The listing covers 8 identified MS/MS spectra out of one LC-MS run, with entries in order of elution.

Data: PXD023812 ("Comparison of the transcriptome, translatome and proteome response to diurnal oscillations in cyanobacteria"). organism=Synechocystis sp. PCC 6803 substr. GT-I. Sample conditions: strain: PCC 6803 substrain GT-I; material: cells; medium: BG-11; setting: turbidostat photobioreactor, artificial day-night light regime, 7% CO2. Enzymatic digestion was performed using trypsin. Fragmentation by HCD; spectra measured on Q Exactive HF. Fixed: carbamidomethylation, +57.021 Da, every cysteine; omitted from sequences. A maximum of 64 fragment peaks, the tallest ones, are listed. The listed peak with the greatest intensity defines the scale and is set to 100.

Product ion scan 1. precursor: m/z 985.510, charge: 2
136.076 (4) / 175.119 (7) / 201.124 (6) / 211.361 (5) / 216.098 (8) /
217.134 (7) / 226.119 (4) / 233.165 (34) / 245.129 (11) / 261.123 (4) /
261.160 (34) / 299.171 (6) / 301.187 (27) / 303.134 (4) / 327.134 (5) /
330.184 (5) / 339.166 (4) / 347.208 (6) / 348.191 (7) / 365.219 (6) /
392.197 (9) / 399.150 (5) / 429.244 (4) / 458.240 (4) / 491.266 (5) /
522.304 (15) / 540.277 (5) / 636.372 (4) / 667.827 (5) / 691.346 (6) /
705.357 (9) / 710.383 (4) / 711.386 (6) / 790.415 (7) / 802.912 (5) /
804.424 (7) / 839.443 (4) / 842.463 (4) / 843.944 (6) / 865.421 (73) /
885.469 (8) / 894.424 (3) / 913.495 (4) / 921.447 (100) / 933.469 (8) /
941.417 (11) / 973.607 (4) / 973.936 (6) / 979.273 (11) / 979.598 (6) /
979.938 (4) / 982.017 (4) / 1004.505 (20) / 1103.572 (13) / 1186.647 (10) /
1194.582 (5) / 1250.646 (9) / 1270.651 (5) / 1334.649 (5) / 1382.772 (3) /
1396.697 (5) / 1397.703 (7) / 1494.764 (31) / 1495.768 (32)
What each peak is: 301.187 y3 +PGK, 429.244 y5 +GA, 705.357 y7 +FT[+27.9949], 804.424 y8 +V, 933.469 y9 +E, 1004.505 y10 +A, 1103.572 y11 +V, 1250.646 y12 +F, 1397.703 y13 +F, 1494.764 y14 +P, 261.160 b2 +FL, 348.191 b3 +S, 540.277 y6-H2O, 802.912 y15-H2O++, 330.184 b3-H2O, 458.240 b4-H2O, 233.165 a2, 226.119 GAP internal, 392.197 PFF internal, 491.266 PFFV internal, 691.346 PFFVAE internal, 1495.768 y14 M+1
Top candidate: FLSQPFFVAEVFT[+27.9949]GAPGK - 90%

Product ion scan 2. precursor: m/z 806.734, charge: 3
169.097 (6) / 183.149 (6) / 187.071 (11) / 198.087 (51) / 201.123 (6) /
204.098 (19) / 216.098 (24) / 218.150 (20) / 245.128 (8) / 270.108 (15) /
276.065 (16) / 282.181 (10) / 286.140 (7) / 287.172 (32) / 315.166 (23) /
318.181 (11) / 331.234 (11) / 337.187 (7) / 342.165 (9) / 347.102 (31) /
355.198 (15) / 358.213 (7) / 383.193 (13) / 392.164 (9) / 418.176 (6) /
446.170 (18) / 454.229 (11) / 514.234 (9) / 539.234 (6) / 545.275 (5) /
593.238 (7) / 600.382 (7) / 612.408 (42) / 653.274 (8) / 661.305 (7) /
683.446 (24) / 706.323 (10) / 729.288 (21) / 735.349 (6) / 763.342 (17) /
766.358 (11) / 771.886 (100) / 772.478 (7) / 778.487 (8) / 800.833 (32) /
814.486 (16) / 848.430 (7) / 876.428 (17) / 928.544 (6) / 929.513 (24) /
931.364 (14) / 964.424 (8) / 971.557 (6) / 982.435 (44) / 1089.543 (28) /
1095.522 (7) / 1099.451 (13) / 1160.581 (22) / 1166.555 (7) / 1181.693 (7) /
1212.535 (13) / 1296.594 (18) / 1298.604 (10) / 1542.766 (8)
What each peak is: 218.150 y2 +AK, 331.234 y3 +L, 612.408 y6 +PAL, 683.446 y7 +A, 814.486 y8 +M, 929.513 y9 +D, 1089.543 y10 +C, 545.275 y10++, 1160.581 y11 +A, 1542.766 y15, 771.886 y15++, 276.065 b2 +CD, 347.102 b3 +A, 446.170 b4 +V, 593.238 b5 +F, 706.323 b6 +L, 763.342 b7 +G, 876.428 b8 +L, 201.123 y2-NH3, 848.430 y17-NH3++, 418.176 a4, 735.349 a7, 169.097 AP internal, 187.071 DA internal, 270.108 PN[+0.9840]G internal, 282.181 PAL internal, 286.140 DAV internal, 318.181 AVF internal, 383.193 GLPN[+0.9840] internal, 454.229 PN[+0.9840]GLA internal
Top candidate: CDAVFLGLPN[+0.9840]GLACDMAPALLAK - 90%

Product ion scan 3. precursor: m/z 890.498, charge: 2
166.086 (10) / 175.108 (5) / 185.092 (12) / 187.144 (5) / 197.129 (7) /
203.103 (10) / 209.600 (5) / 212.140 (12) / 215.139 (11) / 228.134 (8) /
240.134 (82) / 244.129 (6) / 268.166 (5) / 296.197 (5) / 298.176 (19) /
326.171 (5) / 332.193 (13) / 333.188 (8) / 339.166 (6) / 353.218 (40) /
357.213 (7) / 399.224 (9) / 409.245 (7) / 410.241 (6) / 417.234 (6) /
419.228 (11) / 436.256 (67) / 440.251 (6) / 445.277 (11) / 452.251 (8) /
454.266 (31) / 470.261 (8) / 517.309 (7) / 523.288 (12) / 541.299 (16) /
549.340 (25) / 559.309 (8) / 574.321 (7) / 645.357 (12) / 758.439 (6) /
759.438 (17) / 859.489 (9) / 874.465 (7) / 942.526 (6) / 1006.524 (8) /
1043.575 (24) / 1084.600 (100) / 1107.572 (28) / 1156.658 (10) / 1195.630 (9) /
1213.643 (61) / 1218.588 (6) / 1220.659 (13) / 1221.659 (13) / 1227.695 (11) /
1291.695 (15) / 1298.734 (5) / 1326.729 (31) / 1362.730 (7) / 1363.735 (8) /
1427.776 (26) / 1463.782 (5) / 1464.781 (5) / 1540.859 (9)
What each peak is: 333.188 y3 +ASR, 517.309 y5 +AI, 759.438 y7 +LE, 874.465 y8 +D, 1084.600 y10 +PI, 1213.643 y11 +E, 1326.729 y12 +I, 1427.776 y13 +T, 1540.859 y14 +L, 240.134 b2 +[+26.0157]-VN, 353.218 b3 +L, 454.266 b4 +T, 1195.630 y11-H2O, 436.256 b4-H2O, 549.340 b5-H2O, 212.140 a2, 187.144 LT-CO internal, 197.129 LT-H2O internal, 215.139 LT internal, 228.134 NL internal, 326.171 PID internal
Top candidate: [+26.0157]-VNLTIEPIDLEAIASR - 90%

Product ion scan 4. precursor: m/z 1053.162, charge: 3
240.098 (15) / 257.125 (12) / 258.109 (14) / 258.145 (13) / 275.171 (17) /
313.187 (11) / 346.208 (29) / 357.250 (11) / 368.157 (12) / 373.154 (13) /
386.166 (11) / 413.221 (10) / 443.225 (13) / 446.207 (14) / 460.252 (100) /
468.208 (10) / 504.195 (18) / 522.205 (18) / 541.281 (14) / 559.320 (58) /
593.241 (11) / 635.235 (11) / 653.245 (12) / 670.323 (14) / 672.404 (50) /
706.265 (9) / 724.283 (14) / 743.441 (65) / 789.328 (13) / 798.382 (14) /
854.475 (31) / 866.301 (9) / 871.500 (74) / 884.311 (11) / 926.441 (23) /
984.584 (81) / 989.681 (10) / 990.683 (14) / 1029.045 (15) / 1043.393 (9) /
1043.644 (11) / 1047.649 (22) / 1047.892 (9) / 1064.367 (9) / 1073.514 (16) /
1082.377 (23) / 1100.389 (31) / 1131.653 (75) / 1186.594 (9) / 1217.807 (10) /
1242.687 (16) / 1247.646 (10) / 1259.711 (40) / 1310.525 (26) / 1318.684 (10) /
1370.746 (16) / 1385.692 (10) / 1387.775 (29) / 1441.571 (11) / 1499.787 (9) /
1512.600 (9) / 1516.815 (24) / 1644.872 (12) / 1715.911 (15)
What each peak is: 275.171 y2 +QK, 346.208 y3 +A, 460.252 y4 +N, 559.320 y5 +V, 672.404 y6 +L, 743.441 y7 +A, 871.500 y8 +Q, 984.584 y9 +I, 1131.653 y10 +F, 1259.711 y11 +Q, 1387.775 y12 +Q, 1516.815 y13 +E, 1644.872 y14 +Q, 1715.911 y15 +A, 1029.045 y18++ +PLM, 522.205 b5, 653.245 b6 +M, 724.283 b7 +A, 884.311 b8 +C, 1100.389 b10 +SE, 1310.525 b12 +PL, 1441.571 b13 +M, 1512.600 b14 +A, 258.145 y2-NH3, 443.225 y4-NH3, 854.475 y8-NH3, 1242.687 y11-NH3, 1370.746 y12-NH3, 1499.787 y13-NH3, 373.154 b4-H2O, 504.195 b5-H2O, 635.235 b6-H2O, 866.301 b8-H2O, 1082.377 b10-H2O, 240.098 QE-H2O internal, 257.125 QQ internal, 258.109 QE internal, 313.187 IQA internal, 368.157 QEQ-H2O internal, 386.166 QEQ internal, 413.221 PLMA internal, 541.281 PLMAQ internal, 670.323 PLMAQE internal
Top candidate: MASTMMACSEPLMAQEQQFIQALVNAQK picked at isotope +1 - 99%

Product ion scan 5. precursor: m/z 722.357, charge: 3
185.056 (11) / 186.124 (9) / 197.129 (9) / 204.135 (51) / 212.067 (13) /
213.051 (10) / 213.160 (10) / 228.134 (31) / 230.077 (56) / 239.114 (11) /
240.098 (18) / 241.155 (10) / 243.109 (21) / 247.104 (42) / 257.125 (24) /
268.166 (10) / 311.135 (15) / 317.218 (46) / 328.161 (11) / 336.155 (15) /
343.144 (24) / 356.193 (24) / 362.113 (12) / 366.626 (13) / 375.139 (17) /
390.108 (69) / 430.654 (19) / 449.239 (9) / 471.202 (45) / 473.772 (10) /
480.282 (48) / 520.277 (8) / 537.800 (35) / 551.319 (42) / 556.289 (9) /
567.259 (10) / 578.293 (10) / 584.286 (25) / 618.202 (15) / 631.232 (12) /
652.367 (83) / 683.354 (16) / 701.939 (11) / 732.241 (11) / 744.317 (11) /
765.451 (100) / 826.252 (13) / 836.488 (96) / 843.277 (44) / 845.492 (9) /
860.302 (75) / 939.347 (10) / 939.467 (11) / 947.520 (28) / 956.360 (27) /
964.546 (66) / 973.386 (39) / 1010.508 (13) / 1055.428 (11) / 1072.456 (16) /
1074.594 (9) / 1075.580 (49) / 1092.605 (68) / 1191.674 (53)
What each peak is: 204.135 y2 +GK, 317.218 y3 +L, 480.282 y4 +Y, 551.319 y5 +A, 652.367 y6 +T, 765.451 y7 +L, 836.488 y8 +A, 964.546 y9 +Q, 1092.605 y10 +Q, 1191.674 y11 +V, 230.077 b2 +DN, 390.108 b3 +C, 618.202 b5 +PM, 732.241 b6 +N, 860.302 b7 +Q, 973.386 b8 +I, 1072.456 b9 +V, 186.124 y2-H2O, 947.520 y9-NH3, 473.772 y9-H2O++, 1074.594 y10-H2O, 1075.580 y10-NH3, 537.800 y10-H2O++, 212.067 b2-H2O, 213.051 b2-NH3, 843.277 b7-NH3, 956.360 b8-NH3, 1055.428 b9-NH3, 362.113 a3, 213.160 IV internal, 228.134 VQ internal, 243.109 NQ internal, 257.125 QQ internal, 328.161 QQA internal, 336.155 TAY internal, 343.144 PMN internal, 356.193 NQI internal, 449.239 LTAY internal, 471.202 PMNQ internal, 584.286 PMNQI internal, 683.354 PMNQIV internal
Top candidate: DNCPMNQIVQQALTAYLGK picked at isotope +1 - 99%

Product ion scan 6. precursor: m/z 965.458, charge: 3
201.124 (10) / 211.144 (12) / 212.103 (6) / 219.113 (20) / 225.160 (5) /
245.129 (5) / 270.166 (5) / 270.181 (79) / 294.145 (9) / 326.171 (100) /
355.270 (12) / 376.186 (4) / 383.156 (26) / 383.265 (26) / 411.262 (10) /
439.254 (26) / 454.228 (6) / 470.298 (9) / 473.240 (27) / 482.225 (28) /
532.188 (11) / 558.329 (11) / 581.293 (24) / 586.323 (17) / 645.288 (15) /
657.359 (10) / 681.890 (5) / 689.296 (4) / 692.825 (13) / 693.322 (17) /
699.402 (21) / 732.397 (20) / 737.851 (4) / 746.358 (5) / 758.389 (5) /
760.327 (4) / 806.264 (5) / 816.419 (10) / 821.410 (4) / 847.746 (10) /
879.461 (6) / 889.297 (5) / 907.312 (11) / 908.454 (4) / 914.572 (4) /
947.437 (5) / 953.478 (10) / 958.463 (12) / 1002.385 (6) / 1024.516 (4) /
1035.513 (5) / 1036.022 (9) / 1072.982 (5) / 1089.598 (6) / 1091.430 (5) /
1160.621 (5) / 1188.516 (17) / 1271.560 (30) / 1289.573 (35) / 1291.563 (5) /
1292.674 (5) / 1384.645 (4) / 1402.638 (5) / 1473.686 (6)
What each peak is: 294.145 y3 +FAG, 732.397 y7, 879.461 y8 +F, 270.181 b3 +GVL, 383.265 b4 +I, 470.298 b5 +S, 758.389 b7 +CQ, 958.463 b9 +AE, 1188.516 b11 +DD, 1289.573 b12 +T, 1402.638 b13 +L, 1473.686 b14 +A, 1024.516 y9-H2O, 1271.560 b12-H2O, 1384.645 b13-H2O, 355.270 a4, 326.171 PLD internal, 376.186 DLF internal, 439.254 PLDL internal, 473.240 FPLD internal, 586.323 PLDLF internal, 657.359 PLDLFA internal
Top candidate: GVLISCQAEDDTLAGTYGYFPLDLFAG picked at isotope +1 - 90%

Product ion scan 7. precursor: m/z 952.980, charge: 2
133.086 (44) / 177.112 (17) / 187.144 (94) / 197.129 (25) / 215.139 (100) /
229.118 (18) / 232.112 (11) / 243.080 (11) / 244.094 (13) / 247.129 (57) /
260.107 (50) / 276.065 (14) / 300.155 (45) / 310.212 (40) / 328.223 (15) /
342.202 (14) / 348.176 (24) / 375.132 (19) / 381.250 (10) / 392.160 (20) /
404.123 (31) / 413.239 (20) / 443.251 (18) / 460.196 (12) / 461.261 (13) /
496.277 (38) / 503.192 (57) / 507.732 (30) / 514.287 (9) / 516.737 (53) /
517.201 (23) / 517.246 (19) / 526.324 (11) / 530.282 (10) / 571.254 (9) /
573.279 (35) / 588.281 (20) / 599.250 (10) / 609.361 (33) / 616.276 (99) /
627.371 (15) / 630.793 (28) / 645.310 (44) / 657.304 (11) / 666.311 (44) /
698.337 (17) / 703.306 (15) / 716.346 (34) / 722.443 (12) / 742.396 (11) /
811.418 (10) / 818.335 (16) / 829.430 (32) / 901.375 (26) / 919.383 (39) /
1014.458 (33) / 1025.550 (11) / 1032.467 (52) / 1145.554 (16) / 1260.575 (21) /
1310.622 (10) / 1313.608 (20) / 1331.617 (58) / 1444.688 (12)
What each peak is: 247.129 y2 +LD, 348.176 y3 +T, 461.261 y4 +L, 260.107 b2 +VC, 375.132 b3 +D, 503.192 b4 +Q, 616.276 b5 +I, 703.306 b6 +S, 818.335 b7 +D, 919.383 b8 +T, 1032.467 b9 +I, 1145.554 b10 +L, 1260.575 b11 +D, 1331.617 b12 +A, 1444.688 b13 +L, 229.118 y2-H2O, 443.251 y4-H2O, 627.371 y6-H2O, 742.396 y7-H2O, 599.250 b5-NH3, 901.375 b8-H2O, 1014.458 b9-H2O, 1313.608 b12-H2O, 232.112 a2, 588.281 a5, 300.155 LDA internal, 310.212 TIL-H2O internal, 328.223 TIL internal, 342.202 ILD internal, 404.123 CDQ internal, 413.239 ILDA internal
Top candidate: VCDQISDTILDALLTLD - 99%

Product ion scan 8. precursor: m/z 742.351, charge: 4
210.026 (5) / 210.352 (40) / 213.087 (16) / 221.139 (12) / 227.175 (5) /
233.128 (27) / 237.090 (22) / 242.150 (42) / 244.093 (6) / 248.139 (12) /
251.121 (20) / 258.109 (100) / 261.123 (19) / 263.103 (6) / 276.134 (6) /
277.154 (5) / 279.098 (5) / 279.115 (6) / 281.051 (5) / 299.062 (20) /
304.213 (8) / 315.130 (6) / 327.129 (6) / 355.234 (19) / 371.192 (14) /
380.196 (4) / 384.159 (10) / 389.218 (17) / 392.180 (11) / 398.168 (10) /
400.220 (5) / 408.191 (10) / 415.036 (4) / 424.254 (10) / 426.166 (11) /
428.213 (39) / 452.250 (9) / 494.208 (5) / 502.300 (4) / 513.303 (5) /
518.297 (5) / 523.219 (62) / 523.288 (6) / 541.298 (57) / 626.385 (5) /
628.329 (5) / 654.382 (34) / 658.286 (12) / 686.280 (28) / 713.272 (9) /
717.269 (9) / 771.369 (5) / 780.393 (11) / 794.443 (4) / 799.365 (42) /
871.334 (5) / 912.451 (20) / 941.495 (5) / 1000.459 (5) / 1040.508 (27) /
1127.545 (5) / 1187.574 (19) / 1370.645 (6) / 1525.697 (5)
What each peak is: 237.090 y2 +MS, 384.159 y3 +F, 258.109 b3 +DAA, 371.192 b4 +L, 428.213 b5 +G, 541.298 b6 +L, 654.382 b7 +L, 941.495 b10 +SAE, 1370.645 b14, 494.208 y4-H2O, 523.288 b6-H2O, 794.443 b9-H2O, 1525.697 b16-NH3, 400.220 a5, 513.303 a6, 626.385 a7, 242.150 ALG internal, 315.130 ANE internal, 355.234 IIQ internal, 389.218 IQF internal, 392.180 DYI internal, 408.191 PYF internal, 426.166 YFD internal, 502.300 IIQF internal, 518.297 YIIQ internal, 523.219 PYFD internal, 686.280 PYFDY internal, 799.365 PYFDYI internal
Top candidate: DAALGLLSAEDANETAPYFDYIIQFMS picked at isotope +1 - 90%